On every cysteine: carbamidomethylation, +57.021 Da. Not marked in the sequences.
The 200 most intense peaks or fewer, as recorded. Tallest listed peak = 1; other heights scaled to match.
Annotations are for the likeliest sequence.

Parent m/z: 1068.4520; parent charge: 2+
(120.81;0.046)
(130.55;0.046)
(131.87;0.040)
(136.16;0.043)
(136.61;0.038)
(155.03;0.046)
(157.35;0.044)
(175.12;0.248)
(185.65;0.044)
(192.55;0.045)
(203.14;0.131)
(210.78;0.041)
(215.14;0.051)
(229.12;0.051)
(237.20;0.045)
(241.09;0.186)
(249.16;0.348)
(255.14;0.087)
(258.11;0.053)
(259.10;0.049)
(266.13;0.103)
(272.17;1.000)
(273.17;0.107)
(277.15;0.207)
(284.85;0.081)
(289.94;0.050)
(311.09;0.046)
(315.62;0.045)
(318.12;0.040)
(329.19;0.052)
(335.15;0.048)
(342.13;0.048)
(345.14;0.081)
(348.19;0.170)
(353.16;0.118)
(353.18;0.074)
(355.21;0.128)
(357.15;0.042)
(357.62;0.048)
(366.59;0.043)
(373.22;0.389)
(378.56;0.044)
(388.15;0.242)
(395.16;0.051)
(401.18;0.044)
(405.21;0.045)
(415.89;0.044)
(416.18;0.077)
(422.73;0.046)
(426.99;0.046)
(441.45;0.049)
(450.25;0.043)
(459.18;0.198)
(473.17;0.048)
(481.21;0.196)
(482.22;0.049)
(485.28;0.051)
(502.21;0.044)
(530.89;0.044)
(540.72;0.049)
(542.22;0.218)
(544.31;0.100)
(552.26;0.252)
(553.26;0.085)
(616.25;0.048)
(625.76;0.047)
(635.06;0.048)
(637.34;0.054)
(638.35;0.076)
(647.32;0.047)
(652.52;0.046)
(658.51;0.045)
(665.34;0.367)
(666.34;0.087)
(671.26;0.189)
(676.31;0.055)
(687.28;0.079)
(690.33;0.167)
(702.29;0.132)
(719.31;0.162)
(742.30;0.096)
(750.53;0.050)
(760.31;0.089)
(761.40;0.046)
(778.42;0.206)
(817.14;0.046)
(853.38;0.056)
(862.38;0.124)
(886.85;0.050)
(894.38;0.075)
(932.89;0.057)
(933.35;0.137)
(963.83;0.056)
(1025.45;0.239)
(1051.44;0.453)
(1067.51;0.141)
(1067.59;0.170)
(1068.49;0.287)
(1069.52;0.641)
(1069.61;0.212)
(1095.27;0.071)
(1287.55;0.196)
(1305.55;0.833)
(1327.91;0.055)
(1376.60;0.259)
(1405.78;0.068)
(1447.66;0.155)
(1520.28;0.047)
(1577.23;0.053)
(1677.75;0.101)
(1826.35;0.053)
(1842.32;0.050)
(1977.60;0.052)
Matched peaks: [(175.12, "y1"), (241.09, "b2-H2O"), (255.14, "y2-NH3"), (258.11, "int. QE"), (259.10, "b2"), (272.17, "y2"), (273.17, "y2 M+1"), (355.21, "y3-H2O"), (373.22, "y3"), (388.15, "b3"), (459.18, "b4"), (542.22, "b5-H2O"), (671.26, "b6-H2O"), (690.33, "y6"), (742.30, "b7-H2O"), (760.31, "b7"), (1287.55, "y12-H2O"), (1305.55, "y12"), (1376.60, "y13")]
Hits:
#1 [+43.0058]-SQEATEAAPSCVGDMADTPR 0.99
Mods: carbamylation on the N-terminus | Monoisotopic mass: 2134.8895 Da | Error: -0.0 ppm | Protein match: Septin-9 (SEPTIN9, Q9UHD8) | Observed mass: 2134.889 Da | Stretches of unproven order: S1-Q2, T5-A7, P9-D14, M15-D17

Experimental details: The sample was sourced from Homo sapiens. Experimental condition: clinical group: histologically normal; time: adult; material: monocytes; extract: basic reversed-phase peptide fractionation; method: basic reversed-phase fractionation, LTQ Orbitrap Elite; fraction: 10. The proteins had been digested by trypsin. For these spectra the fragmentation method was HCD.